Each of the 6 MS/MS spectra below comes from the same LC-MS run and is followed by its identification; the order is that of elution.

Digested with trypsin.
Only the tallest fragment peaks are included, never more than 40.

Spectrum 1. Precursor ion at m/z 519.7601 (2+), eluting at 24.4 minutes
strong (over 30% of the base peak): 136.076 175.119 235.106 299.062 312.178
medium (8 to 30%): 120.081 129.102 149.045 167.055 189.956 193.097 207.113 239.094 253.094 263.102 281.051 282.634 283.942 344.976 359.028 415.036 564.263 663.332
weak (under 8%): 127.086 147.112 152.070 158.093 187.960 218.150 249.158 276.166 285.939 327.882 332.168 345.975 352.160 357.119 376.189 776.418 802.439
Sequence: DFIVHDHR (confidence 0.99)
PTMs: none
Precursor mass error: +1.3 ppm
Protein match: Sulfatase N-terminal domain-containing protein (PTSG_00448, F2TWI3)
Protein's organism: Salpingoeca rosetta
Ion assignments:
| m/z | ion |
|---|---|
| 120.081 | imm. F |
| 158.093 | y1-NH3 |
| 175.119 | y1 |
| 235.106 | a2 |
| 263.102 | b2 |
| 282.634 | y4^2 |
| 312.178 | y2 |
| 332.168 | y5^2 |
| 352.160 | int. VHD |
| 376.189 | b3 |
| 564.263 | y4 |
| 663.332 | y5 |
| 776.418 | y6 |

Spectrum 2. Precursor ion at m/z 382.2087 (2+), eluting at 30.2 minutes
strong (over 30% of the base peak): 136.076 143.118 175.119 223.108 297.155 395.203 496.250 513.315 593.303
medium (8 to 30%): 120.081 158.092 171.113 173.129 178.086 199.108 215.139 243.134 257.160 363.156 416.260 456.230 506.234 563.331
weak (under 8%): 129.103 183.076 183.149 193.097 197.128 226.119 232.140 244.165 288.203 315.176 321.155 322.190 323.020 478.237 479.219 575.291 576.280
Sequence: GIPTGYR (confidence 0.95)
PTMs: none
Precursor mass error: +0.5 ppm
Protein match: Catalase (PTSG_08456, F2UJR4)
Protein's organism: Salpingoeca rosetta
Ion assignments:
| m/z | ion |
|---|---|
| 136.076 | imm. Y |
| 143.118 | a2 |
| 158.092 | y1-NH3 |
| 171.113 | b2 |
| 175.119 | y1 |
| 199.108 | int. PT |
| 297.155 | y5^2 |
| 321.155 | y2-NH3 |
| 395.203 | y3 |
| 478.237 | y4-H2O |
| 496.250 | y4 |
| 575.291 | y5-H2O |
| 576.280 | y5-NH3 |
| 593.303 | y5 |

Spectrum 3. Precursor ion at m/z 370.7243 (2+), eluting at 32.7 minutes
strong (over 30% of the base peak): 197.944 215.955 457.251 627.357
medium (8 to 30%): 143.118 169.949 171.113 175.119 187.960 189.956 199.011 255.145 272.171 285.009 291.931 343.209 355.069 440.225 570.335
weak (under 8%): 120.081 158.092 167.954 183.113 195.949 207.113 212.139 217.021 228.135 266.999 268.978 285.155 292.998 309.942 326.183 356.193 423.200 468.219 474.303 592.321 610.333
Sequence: IGLNAPR (confidence 0.99)
PTMs: none
Precursor mass error: -0.0 ppm
Protein match: Coronin (PTSG_01270, F2TZV2)
Protein's organism: Salpingoeca rosetta
Ion assignments:
| m/z | ion |
|---|---|
| 143.118 | a2 |
| 158.092 | y1-NH3 |
| 171.113 | b2 |
| 175.119 | y1 |
| 228.135 | int. LN |
| 255.145 | y2-NH3 |
| 272.171 | y2 |
| 285.155 | int. GLN |
| 326.183 | y3-NH3 |
| 343.209 | y3 |
| 356.193 | int. GLNA |
| 440.225 | y4-NH3 |
| 457.251 | y4 |
| 570.335 | y5 |
| 610.333 | y6-NH3 |
| 627.357 | y6 |

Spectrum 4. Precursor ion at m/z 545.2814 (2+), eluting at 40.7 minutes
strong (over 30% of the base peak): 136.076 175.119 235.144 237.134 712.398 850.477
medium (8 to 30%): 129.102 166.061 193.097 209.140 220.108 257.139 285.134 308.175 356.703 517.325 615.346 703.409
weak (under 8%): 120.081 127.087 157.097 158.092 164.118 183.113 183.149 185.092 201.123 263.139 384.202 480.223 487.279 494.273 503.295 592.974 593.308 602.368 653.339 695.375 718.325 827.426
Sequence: VYDPPITER (confidence 0.98)
PTMs: none
Precursor mass error: -1.8 ppm
Protein match: Phosphoglycerate mutase (PTSG_06767, F2UER2)
Protein's organism: Salpingoeca rosetta
Ion assignments:
| m/z | ion |
|---|---|
| 136.076 | imm. Y |
| 158.092 | y1-NH3 |
| 175.119 | y1 |
| 235.144 | a2 |
| 263.139 | b2 |
| 308.175 | y5^2 |
| 356.703 | y6^2 |
| 615.346 | y5 |
| 695.375 | y6-NH3 |
| 712.398 | y6 |
| 827.426 | y7 |
Likely interfering peptide: VHFTVSQIR, 2+, precursor 543.81. Ions: b2 237.134, b3 384.202, y4 503.295, y6 703.409, y7 850.477

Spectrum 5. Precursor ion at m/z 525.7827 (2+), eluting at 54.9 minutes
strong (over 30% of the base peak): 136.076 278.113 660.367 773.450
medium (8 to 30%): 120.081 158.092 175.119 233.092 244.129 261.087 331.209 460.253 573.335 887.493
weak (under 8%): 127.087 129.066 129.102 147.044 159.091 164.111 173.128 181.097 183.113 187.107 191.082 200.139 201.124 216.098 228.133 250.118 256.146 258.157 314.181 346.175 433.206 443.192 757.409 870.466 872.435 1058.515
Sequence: YNLSLEGVR (confidence 0.99)
PTMs: none
Precursor mass error: +0.3 ppm
Protein match: dynamin GTPase (PTSG_06130, F2UC13)
Protein's organism: Salpingoeca rosetta
Ion assignments:
| m/z | ion |
|---|---|
| 136.076 | imm. Y |
| 158.092 | y1-NH3 |
| 173.128 | int. LS-CO |
| 175.119 | y1 |
| 183.113 | int. LS-H2O |
| 200.139 | int. NL-CO |
| 201.124 | int. LS |
| 228.133 | int. NL |
| 250.118 | a2 |
| 261.087 | b2-NH3 |
| 278.113 | b2 |
| 314.181 | y3-NH3 |
| 331.209 | y3 |
| 460.253 | y4 |
| 573.335 | y5 |
| 660.367 | y6 |
| 773.450 | y7 |
| 870.466 | y8-NH3 |
| 887.493 | y8 |

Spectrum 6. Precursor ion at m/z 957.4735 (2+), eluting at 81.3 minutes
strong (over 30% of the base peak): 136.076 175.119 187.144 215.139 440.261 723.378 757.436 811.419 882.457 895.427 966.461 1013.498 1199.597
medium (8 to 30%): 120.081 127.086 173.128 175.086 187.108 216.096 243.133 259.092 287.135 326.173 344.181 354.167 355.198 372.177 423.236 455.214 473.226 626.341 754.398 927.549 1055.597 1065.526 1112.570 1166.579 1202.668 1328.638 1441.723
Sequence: TIEELESVMAGGAWPPAR (confidence 0.99)
PTMs: none
Precursor mass error: -1.5 ppm
Protein match: Xaa-Pro dipeptidase (PTSG_03173, F2U4F7)
Protein's organism: Salpingoeca rosetta
Ion assignments:
| m/z | ion |
|---|---|
| 175.119 | y1 |
| 187.108 | int. SV |
| 187.144 | a2 |
| 215.139 | b2 |
| 243.133 | int. IE |
| 259.092 | int. EE |
| 326.173 | b3-H2O |
| 344.181 | b3 |
| 354.167 | int. IEE-H2O |
| 372.177 | int. IEE |
| 423.236 | y4-NH3 |
| 440.261 | y4 |
| 455.214 | b4-H2O |
| 473.226 | b4 |
| 626.341 | y5 |
| 754.398 | y7 |
| 811.419 | y8 |
| 882.457 | y9 |
| 1013.498 | y10 |
| 1112.570 | y11 |
| 1199.597 | y12 |
| 1328.638 | y13 |
| 1441.723 | y14 |